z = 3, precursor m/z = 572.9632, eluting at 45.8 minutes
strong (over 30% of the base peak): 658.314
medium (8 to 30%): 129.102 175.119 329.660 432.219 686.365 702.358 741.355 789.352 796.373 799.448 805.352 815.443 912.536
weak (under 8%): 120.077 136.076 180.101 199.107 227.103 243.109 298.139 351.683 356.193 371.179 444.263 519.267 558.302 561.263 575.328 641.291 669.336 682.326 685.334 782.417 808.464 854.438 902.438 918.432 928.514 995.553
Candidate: KAMLNQILM[+15.9949]PEAADR
P(correct): 98%
Could also be: -
Mods: oxidation on M9; Chemical formula: C72H125N21O23S2; Monoisotopic mass: 1715.8699 Da; Bonds covered: 9 of 14; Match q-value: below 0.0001; Source protein: Uncharacterized protein (SMACR_09066, A0A8S9A332); Stretches of unproven order: K1-L4, A12-D14
Matched peaks:
y1	175.119
PE-CO internal	199.107
PE internal	227.103
NQ internal	243.109
PEA internal	298.139
y6 2+	329.660
LNQ internal	356.193
y4	432.219
b4	444.263
b5	558.302
y5	561.263
y6-NH3	641.291
y6	658.314
b6-NH3	669.336
y12-NH3 2+	685.334
b6	686.365
y7-CH4SO	741.355
b7-NH3	782.417
b7	799.448
y7	805.352
y8-CH4SO	854.438
b8	912.536
y8	918.432

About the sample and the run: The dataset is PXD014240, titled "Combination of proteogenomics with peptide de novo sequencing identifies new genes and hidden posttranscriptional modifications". Taxonomy: Sordaria macrospora. Conditions of this sample: strain: R19027 (wild type); genotype: wild type; genome: PRJNA391581; material: mycelium; time: 7 days; medium: BMM liquid medium; method: trypsin digestion, pH 8. Enzyme: trypsin.